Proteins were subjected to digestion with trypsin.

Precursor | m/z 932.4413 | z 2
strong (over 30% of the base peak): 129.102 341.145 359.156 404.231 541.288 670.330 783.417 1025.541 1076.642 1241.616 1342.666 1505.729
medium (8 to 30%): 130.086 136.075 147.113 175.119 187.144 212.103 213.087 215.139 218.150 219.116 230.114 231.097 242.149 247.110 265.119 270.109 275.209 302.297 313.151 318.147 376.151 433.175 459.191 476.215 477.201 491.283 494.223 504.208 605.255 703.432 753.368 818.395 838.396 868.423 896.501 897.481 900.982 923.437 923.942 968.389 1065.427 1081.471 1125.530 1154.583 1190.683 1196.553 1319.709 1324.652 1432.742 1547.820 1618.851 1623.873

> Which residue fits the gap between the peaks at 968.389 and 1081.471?
Taking the difference yields 113.082, in agreement with leucine or isoleucine (L/I), residue mass 113.084.

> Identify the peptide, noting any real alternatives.
AGTEYTSEELIEHWAK [firm]

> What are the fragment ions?
  1342.666 y11
  1241.616 y10
  341.145 b4-18
  541.288 y4
  1505.729 y12
  670.330 y5
  1025.541 y8
  129.102 y1-18
  783.417 y6
  359.156 b4
  404.231 y3
  1154.583 y9
  504.208 b5-18
  212.103 b3-18
  896.501 y7
  147.113 y1
  923.942 prec-18^2 M+1
  230.114 b3
  247.110 int YT-18
  136.075 imm(Y)
  753.368 y12^2
  218.150 y2
  923.437 prec-18^2
  605.255 b6-18
  213.087 int TE-18
  1324.652 y11-18
  130.086 y1-17
  231.097 int TE
  265.119 int YT
  1081.471 b10
  968.389 b9

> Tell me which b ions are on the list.
b3, b4, b9 and b10.

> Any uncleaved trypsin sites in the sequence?
Zero.

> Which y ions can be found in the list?
y1, y2, y3, y4, y5, y6, y7, y8, y9, y10, y11 and y12.